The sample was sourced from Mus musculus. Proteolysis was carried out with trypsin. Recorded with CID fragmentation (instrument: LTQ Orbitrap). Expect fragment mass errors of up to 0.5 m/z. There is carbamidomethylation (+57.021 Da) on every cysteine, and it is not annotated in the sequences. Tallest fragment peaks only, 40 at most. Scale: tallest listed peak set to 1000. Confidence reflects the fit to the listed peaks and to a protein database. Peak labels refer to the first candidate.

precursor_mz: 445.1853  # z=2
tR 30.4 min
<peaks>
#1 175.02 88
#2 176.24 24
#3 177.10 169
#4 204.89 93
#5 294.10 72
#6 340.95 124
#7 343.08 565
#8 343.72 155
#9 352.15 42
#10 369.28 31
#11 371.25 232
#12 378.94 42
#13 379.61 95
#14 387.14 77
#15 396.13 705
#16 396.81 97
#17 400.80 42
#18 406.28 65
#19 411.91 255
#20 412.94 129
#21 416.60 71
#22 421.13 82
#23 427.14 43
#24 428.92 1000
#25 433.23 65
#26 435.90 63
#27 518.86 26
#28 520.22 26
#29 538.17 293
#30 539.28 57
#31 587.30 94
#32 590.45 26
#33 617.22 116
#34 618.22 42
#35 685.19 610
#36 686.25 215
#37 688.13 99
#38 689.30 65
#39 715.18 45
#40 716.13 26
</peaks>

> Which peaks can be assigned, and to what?
175.02 y1 | 177.10 a2 | 204.89 b2 | 294.10 y5-H3PO4^2 | 343.08 y5^2 | 352.15 b3 | 371.25 y3 | 396.13 p-H3PO4^2 | 416.60 y6^2 | 421.13 b4-H3PO4 | 520.22 y4-H2O | 538.17 y4 | 539.28 y4+i | 587.30 y5-H3PO4 | 617.22 b6-H3PO4 | 618.22 b6-H3PO4+i | 685.19 y5 | 686.25 y5+i | 715.18 b6 | 716.13 b6+i

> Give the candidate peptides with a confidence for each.
GFM(ox)S(ph)PVR, almost certain, 99%

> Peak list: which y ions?
y1, y3, y4, y5 and y6.

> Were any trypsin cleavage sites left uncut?
Count: 0.

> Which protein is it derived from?
Testicular spindle-associated protein SHCBP1L (Shcbp1l, Q3TTP0), residues 39 to 45.

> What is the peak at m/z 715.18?
m/z 715.18 is b6: the first 6 residues (GFMSPV), charge 1+.